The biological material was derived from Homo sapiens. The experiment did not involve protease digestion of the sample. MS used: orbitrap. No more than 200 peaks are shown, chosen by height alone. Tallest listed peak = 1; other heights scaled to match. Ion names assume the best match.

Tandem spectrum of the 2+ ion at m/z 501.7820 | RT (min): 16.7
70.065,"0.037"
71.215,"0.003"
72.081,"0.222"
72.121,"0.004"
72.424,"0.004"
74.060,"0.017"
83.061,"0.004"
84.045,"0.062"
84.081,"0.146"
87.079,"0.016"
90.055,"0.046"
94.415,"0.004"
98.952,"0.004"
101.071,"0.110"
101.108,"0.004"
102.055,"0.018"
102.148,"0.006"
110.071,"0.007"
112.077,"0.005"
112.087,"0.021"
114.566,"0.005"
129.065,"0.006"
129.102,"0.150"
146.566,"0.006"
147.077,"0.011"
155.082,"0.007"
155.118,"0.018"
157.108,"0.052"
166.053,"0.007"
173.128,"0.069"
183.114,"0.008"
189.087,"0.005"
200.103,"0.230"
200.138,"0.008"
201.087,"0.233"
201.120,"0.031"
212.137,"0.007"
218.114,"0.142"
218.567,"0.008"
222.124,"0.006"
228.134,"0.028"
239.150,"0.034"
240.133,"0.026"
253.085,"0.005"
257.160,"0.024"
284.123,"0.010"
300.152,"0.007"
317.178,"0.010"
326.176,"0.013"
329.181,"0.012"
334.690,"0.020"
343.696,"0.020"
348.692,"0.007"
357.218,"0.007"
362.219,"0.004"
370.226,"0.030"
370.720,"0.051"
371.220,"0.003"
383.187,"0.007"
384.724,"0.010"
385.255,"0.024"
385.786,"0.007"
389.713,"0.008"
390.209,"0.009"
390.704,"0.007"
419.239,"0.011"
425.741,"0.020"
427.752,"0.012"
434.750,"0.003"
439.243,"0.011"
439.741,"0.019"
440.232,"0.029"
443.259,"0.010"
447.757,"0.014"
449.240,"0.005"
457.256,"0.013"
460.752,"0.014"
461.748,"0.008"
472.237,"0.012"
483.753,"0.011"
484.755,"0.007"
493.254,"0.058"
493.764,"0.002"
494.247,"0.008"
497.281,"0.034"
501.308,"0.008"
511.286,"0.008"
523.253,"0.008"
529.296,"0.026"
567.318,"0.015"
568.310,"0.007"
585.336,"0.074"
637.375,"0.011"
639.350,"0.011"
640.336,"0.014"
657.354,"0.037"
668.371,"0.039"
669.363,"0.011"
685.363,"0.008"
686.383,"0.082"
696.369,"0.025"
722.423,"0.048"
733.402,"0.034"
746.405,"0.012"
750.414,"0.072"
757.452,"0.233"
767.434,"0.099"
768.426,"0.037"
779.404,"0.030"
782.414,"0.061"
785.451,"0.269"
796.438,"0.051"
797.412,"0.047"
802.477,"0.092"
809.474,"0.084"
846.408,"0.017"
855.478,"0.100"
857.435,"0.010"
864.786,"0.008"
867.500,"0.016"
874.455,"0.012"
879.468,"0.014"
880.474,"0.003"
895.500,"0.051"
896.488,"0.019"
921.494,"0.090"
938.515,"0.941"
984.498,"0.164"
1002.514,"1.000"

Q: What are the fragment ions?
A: 90.055 -> y1, 218.114 -> y2, 317.178 -> y3, 746.405 -> y7, 874.455 -> y8, 257.160 -> b2, 385.255 -> b3, 585.336 -> b5, 686.383 -> b6, 343.696 -> b6^2, 785.451 -> b7, 457.256 -> b8^2, 200.103 -> y2-H2O, 201.087 -> y2-NH3, 300.152 -> y3-NH3, 857.435 -> y8-NH3, 239.150 -> b2-H2O, 240.133 -> b2-NH3, 567.318 -> b5-H2O, 568.310 -> b5-NH3, 668.371 -> b6-H2O, 669.363 -> b6-NH3, 334.690 -> b6-H2O^2, 767.434 -> b7-H2O, 768.426 -> b7-NH3, 895.500 -> b8-H2O, 896.488 -> b8-NH3, 101.108 -> a1, 757.452 -> a7, 329.181 -> internal-KAE, 72.081 -> Imm-V, 74.060 -> Imm-T, 84.045 -> Imm-E-H2O, 84.081 -> Imm-K-NH3, 101.071 -> Imm-Q, 102.055 -> Imm-E

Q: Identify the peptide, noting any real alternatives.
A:
- KQKAETVQA [0.99]

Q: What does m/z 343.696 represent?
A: Assignment for m/z 343.696: b6^2, i.e. the first 6 residues (KQKAET), charge 2+.

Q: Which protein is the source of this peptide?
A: Laminin subunit beta-2 (LAMB2, P55268), residues 1601 to 1609.